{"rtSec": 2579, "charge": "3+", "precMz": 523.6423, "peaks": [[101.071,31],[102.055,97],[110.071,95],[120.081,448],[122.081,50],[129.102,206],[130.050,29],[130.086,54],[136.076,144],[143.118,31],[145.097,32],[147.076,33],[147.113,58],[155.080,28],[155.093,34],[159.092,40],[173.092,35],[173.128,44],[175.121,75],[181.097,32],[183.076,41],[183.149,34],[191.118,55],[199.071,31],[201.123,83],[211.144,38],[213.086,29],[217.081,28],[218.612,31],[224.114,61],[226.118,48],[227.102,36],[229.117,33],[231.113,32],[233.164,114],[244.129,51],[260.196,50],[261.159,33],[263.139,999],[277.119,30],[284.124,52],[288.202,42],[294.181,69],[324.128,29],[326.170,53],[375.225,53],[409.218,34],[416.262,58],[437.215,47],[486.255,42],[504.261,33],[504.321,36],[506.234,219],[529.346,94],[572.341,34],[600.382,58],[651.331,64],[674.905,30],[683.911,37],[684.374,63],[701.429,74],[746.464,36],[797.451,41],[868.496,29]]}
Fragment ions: 101.071: imm(Q), 175.121: y1, 288.202: y2, 416.262: y3, 529.346: y4, 600.382: y5, 674.905: y12-H2O(2+), 683.911: y12(2+), 684.374: b6, 701.429: y6, 797.451: b7, 868.496: b8
Rank 1: TTLRPDLATALQIR
Match probability: 0.90
Runners-up: nothing close
Mods: none
Molecular formula: C68H121N21O21
Error: +0.3 ppm
Explained intensity: 13%
Bond coverage: 9 of 13
Order not shown by the fragments: L3-D6

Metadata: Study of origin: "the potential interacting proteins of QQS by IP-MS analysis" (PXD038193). Biological source: Arabidopsis thaliana. Conditions of this sample: material: anthers; time: flower stage 12-15; genotype: wild type; extract: anti-FLAG immunoprecipitation. Protein digestion was performed with trypsin. Spectra were recorded on LTQ using HCD fragmentation.